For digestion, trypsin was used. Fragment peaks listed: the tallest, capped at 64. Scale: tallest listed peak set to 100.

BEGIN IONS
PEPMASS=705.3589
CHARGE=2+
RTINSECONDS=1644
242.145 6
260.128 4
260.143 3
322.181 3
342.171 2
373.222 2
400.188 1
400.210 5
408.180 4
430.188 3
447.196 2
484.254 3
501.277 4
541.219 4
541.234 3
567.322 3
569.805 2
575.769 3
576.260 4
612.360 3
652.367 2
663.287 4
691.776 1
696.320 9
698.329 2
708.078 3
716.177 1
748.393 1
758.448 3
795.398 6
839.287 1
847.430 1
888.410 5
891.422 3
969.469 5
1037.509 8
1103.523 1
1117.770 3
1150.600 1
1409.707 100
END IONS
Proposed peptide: MKIQNVTDASFR 0.99
Mods: none
Chemical formula: C60H100N18O19S
Monoisotopic mass: 1408.7133 Da
Backbone bonds with an ion: 6 of 11
Stretches of unproven order: M1-K2, T7-S10, F11-R12
Fragment ions: 260.143 is b2; 322.181 is y2; 373.222 is b3; 484.254 is b4-NH3; 501.277 is b4; 696.320 is y6; 795.398 is y7; 891.422 is y8-H2O; 1037.509 is y9; 1150.600 is y10; 1409.707 is precursor